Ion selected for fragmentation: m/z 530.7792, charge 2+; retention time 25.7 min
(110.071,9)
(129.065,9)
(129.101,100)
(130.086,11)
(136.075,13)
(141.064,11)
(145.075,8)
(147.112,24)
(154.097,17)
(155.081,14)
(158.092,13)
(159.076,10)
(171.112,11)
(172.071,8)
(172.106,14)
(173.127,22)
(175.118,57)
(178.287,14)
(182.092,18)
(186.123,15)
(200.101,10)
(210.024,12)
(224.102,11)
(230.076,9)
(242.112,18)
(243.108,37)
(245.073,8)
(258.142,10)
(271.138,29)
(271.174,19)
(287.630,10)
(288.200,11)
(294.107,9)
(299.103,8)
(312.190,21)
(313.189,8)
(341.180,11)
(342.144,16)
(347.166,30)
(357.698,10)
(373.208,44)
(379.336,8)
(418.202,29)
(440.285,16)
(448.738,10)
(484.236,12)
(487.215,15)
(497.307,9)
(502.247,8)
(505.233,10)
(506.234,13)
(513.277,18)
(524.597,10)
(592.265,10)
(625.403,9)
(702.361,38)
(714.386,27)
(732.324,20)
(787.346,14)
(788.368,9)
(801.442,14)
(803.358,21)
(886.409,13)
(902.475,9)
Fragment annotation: {"y1 +K": 147.112, "y3 +PE": 373.208, "y4 +E": 502.247, "y6 +TV": 702.361, "y7 +V": 801.442, "y8 +T": 902.475, "b2 +GT": 159.076, "y1-H2O": 129.101, "y1-NH3": 130.086, "y2-H2O": 258.142, "y4-H2O": 484.236, "b2-H2O": 141.064, "b3-H2O": 242.112, "b4-H2O": 341.180}
Peptide matches: {"GTTVTVEPEK": "99%"}
Modifications: none; Chemical formula: C45H77N11O18; Error: -0.9 ppm; Intensity explained: 30%; Cleavages seen: 6 of 9; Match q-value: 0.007; Precursor neutral mass: 1059.544 Da

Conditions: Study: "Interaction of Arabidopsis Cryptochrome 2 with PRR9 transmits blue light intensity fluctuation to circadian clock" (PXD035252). In terms of species, the sample is from Arabidopsis thaliana. The study asks how blue light intensity reaches the Arabidopsis circadian clock, showing that CRY2 binds the clock protein PRR9 and limits its phosphorylation. Immunoprecipitation-mass spectrometry of PRR9-GFP from blue-light-exposed transgenic seedlings, in biological replicates, was used to map in vivo PRR9 phosphorylation sites. Sample conditions: genotype: PRR9:PRR9-GFP transgenic; material: seedlings; treatment: blue light 40 µmol m-2 s-1; time: 5 h blue light from ZT0 (ZT5); medium: MS medium with 3% sucrose; extract: GFP-Trap immunoprecipitation of PRR9-GFP, on-bead trypsin digest. The peptides come from proteins digested with trypsin. Mass spectrometer Orbitrap Fusion Lumos, fragmentation HCD.